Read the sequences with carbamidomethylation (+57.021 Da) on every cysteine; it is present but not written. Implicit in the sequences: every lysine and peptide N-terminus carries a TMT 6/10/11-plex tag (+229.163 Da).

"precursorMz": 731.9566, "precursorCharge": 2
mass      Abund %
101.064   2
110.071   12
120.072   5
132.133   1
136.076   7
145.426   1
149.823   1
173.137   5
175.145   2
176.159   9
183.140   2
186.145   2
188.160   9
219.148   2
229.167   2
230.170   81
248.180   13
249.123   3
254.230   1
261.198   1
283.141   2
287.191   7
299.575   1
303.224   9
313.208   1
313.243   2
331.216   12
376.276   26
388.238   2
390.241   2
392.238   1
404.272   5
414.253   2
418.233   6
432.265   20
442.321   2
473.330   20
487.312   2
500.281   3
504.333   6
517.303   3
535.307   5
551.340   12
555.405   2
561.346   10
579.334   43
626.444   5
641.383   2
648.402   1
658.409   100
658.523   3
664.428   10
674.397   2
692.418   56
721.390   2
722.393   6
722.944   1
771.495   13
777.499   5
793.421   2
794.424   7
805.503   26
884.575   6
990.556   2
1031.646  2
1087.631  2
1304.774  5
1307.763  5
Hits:
#1 TTFLLPGQK 0.99
Formula: C63[13C]8H117N13[15N]2O17; Share of listed intensity explained: 68%; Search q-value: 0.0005; Protein match: Rho guanine nucleotide exchange factor 10-like protein (ARHGEF10L, Q9HCE6); Protein's organism: Homo sapiens
Identified fragments: tag ion at 230.170 | internal TF at 249.123 | internal PGQ at 283.141 | a1 at 303.224 | b1 at 331.216 | y1 at 376.276 | a2 at 404.272 | b2-H2O at 414.253 | b2 at 432.265 | y2-NH3 at 487.312 | y2 at 504.333 | a3 at 551.340 | b3 at 579.334 | y4-NH3 at 641.383 | y4 at 658.409 | b4 at 692.418 | precursor-H2O^2+ at 722.944 | y5 at 771.495 | b5 at 805.503 | y6 at 884.575 | y7 at 1031.646 | b8 at 1087.631

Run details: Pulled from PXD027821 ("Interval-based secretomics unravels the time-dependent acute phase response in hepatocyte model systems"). The biological source of the sample is Homo sapiens. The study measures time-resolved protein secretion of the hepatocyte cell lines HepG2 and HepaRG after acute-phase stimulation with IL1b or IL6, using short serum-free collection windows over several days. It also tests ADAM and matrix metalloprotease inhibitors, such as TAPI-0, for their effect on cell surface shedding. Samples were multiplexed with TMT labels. Experimental condition: material: secretome (cell culture supernatant). The protease here was trypsin. Acquisition was done on Q Exactive.